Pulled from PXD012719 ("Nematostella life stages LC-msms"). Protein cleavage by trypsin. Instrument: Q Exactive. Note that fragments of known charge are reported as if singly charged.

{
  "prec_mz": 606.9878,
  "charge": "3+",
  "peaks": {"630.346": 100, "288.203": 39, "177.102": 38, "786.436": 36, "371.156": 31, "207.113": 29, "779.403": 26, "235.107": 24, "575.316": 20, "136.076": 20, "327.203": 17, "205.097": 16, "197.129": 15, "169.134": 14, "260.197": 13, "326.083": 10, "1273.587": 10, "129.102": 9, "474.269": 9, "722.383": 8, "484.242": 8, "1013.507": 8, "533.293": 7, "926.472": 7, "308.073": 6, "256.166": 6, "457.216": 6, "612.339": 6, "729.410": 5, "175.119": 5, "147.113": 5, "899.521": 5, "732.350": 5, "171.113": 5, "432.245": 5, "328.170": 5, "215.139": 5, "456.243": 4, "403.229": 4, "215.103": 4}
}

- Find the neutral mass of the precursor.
  1817.942 Da, obtained as 3 × (m/z − 1.00728).

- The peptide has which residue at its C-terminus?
  It is lysine (K).

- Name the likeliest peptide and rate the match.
  GFEDVLASTLGVPTGDIK
Reliability: confident

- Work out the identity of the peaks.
  129.10 → y1-H2O
147.11 → y1
169.13 → int. VP-CO
171.11 → int. LG
177.10 → a2
197.13 → int. VP
205.10 → b2
215.10 → int. DV
215.14 → int. TL
260.20 → y2
371.16 → int. PTGD
432.25 → y4
484.24 → int. PTGDI
533.29 → y5
612.34 → y6-H2O
630.35 → y6
729.41 → y7
732.35 → b7
786.44 → y8
899.52 → y9

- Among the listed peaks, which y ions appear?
  y1, y2, y4, y5, y6, y7, y8 and y9.

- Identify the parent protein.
  Cadherin 1 (A0A4Y6A8A5), residues 3445 to 3462 (shared; other genes: 1).

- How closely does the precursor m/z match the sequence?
  The calculated value is m/z 606.9876, and the resulting error is +0.3 ppm.

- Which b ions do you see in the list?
  b2 and b7.